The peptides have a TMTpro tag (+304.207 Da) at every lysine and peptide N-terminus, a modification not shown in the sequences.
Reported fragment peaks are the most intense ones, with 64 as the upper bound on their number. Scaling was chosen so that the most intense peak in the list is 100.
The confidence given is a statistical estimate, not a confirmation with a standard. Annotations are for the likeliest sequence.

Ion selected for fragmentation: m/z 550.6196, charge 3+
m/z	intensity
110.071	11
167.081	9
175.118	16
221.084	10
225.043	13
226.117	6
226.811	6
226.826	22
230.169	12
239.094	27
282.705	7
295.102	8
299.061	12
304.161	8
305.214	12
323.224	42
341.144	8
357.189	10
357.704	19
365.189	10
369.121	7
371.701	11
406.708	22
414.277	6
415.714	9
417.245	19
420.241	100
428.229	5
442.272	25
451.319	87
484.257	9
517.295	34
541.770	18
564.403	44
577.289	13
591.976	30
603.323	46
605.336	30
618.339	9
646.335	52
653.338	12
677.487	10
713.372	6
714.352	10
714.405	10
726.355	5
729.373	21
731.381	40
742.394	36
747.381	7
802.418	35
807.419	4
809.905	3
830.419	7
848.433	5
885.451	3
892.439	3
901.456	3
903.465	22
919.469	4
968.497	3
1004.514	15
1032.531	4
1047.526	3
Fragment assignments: 420.24 [b1], 646.34 [b3], 603.32 [y4], 731.38 [y5], 802.42 [y6], 517.30 [b2], 903.47 [y7], 729.37 [b4-H2O], 417.25 [y3], 175.12 [y1], 1004.51 [y8], 305.21 [tag ion], 714.35 [y5-NH3], 357.19 [y5-H2O(2+)], 618.34 [a3], 304.16 [y2], 830.42 [b5-H2O], 747.38 [b4], 713.37 [y5-H2O], 428.23 [QWI internal], 848.43 [b5], 919.47 [b6], 1047.53 [b7], 885.45 [y7-H2O], 901.46 [b6-H2O]
Assignment: DPETTAQWIER [0.99]
Modifications: only the fixed ones
Chemical formula: C66[13C]7H113N17[15N]2O24
Precursor error: -0.7 ppm
Bond coverage: 10 of 10
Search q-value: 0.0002

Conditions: Digest: trypsin. Instrument used: Orbitrap Fusion Lumos.